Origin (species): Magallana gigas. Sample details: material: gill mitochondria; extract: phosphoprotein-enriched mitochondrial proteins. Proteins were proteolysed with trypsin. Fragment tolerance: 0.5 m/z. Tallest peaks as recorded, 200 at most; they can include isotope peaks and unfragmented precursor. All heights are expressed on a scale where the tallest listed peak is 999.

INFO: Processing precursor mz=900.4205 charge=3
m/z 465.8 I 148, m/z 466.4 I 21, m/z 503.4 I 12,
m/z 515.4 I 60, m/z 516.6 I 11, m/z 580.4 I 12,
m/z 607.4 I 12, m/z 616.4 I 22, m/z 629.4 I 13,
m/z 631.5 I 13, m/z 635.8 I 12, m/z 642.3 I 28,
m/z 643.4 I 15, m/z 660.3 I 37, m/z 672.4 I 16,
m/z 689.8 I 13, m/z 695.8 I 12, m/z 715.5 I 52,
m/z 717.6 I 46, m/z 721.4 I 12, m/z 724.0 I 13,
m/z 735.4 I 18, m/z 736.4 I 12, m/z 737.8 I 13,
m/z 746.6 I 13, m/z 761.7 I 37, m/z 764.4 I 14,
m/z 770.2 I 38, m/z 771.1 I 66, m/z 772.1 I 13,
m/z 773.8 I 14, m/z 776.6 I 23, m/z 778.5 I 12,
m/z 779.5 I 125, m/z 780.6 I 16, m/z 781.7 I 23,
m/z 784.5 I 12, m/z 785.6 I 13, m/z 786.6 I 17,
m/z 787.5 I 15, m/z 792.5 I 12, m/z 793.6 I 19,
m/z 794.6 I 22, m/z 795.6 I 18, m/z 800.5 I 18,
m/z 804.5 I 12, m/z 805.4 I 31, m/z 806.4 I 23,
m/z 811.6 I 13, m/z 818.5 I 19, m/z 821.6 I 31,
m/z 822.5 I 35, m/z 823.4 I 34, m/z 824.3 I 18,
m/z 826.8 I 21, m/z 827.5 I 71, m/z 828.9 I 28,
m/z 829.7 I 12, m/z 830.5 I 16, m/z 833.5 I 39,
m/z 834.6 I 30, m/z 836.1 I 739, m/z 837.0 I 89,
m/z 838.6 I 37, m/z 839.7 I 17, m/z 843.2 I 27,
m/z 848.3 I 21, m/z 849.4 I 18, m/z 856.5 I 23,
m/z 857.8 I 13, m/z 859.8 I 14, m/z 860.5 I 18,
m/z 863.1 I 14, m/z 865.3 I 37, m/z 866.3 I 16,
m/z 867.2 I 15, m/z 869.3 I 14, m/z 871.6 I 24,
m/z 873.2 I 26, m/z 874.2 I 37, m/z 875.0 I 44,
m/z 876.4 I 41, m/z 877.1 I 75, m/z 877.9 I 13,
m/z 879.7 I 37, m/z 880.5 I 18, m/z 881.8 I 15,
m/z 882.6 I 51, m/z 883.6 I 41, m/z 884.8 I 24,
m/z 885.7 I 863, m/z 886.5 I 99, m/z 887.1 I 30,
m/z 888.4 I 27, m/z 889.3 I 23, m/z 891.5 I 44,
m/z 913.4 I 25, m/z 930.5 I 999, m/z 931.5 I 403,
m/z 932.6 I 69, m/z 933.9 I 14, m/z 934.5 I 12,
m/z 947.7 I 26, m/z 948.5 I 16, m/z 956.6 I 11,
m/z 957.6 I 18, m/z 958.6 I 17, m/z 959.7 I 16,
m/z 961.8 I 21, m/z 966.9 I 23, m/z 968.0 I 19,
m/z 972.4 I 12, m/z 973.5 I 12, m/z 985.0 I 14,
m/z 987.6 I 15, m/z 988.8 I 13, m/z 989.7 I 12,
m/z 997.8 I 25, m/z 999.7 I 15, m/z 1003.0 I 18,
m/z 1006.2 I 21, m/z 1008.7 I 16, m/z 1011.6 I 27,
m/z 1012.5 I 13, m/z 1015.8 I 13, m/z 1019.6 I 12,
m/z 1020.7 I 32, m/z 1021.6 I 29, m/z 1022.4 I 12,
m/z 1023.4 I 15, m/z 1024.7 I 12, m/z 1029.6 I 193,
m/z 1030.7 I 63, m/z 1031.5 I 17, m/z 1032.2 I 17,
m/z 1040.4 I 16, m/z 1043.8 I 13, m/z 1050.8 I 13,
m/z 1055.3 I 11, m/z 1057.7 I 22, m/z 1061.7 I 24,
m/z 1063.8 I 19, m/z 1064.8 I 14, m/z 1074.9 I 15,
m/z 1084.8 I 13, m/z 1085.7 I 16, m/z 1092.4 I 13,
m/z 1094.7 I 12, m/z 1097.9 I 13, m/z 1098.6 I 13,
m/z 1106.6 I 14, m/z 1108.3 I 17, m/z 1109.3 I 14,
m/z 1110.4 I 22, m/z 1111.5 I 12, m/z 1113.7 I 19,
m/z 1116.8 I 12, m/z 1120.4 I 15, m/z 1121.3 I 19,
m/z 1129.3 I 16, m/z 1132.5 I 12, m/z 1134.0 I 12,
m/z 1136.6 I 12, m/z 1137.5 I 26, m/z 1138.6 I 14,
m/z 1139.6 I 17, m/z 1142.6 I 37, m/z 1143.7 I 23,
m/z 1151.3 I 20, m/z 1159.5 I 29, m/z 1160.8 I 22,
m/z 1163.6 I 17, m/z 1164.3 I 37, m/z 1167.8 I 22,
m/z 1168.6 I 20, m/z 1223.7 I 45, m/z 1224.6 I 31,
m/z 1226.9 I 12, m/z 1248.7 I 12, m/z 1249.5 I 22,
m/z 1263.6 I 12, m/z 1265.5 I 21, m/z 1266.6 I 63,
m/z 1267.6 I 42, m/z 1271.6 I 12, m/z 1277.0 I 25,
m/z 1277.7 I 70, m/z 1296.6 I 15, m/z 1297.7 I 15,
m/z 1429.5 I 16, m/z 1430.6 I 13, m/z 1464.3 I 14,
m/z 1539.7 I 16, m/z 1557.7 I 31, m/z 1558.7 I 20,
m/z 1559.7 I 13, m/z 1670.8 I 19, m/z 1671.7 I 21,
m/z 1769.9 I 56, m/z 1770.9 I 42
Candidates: {"ENTEGEYSNLEYQIVPGC(cam)IENLK": 0.99}
Molecular formula: C116H179N29O43S | Intensity explained: 53% | Bonds covered: 9 of 22 | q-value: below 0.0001 | Neutral mass: 2698.240 Da
Identified fragments:
| m/z | ion |
|---|---|
| 616.4 | y_5 |
| 833.5 | y_7 |
| 930.5 | y_8 |
| 465.8 | y_8^2+ |
| 1029.6 | y_9 |
| 1142.6 | y_10 |
| 717.6 | y_12^2+ |
| 838.6 | y_14^2+ |
| 1020.7 | y_17^2+ |
| 660.3 | b_6 |
| 1137.5 | b_10 |
| 1266.6 | b_11 |
| 1557.7 | b_13 |
| 779.5 | b_13^2+ |
| 836.1 | b_14^2+ |
| 1769.9 | b_15 |
| 885.7 | b_15^2+ |
| 642.3 | b_6-H2O |
| 805.4 | b_7-H2O |
| 643.4 | b_6-H2O M+1 |
| 931.5 | y_8 M+1 |
| 1030.7 | y_9 M+1 |
| 1138.6 | b_10 M+1 |
| 1143.7 | y_10 M+1 |
| 1267.6 | b_11 M+1 |
| 1558.7 | b_13 M+1 |
| 1770.9 | b_15 M+1 |